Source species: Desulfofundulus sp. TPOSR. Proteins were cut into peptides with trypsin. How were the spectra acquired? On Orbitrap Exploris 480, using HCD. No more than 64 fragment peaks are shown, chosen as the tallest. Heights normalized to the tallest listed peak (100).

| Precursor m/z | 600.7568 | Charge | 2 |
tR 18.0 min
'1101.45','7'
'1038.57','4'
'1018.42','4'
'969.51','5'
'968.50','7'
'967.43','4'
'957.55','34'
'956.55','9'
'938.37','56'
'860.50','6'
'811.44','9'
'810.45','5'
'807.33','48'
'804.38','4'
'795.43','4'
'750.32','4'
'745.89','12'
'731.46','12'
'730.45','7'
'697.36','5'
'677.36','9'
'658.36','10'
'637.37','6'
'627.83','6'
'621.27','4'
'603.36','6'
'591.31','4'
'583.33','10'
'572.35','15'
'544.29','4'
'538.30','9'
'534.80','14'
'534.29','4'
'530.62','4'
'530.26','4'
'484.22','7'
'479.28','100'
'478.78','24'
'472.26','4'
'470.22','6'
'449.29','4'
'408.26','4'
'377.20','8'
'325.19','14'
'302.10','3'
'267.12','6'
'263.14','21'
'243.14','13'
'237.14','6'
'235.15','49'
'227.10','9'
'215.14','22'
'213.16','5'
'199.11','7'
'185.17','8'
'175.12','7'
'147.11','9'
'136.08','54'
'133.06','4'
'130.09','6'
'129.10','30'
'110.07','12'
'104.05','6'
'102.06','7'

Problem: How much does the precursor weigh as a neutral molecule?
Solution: 1199.499 Da, obtained as 2 × (m/z − 1.00728).

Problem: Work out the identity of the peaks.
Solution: 175.12 -> y1 +R | 377.20 -> y3 +MA | 621.27 -> y5 +ED | 750.32 -> y6 +E | 807.33 -> y7 +G | 938.37 -> y8 +M | 1101.45 -> y9 +Y | 263.14 -> b2 +VY | 235.15 -> a2 | 102.06 -> imm E | 104.05 -> imm M | 136.08 -> imm Y

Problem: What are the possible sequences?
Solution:
1. VYMGEEDMAR [0.99]

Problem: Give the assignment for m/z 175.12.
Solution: m/z 175.12 represents y1, namely the last residue (R), charge 1+.

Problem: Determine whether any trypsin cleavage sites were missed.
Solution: There are none.

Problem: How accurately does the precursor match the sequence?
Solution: By calculation the m/z is 600.7548, which means an error of +3.3 ppm.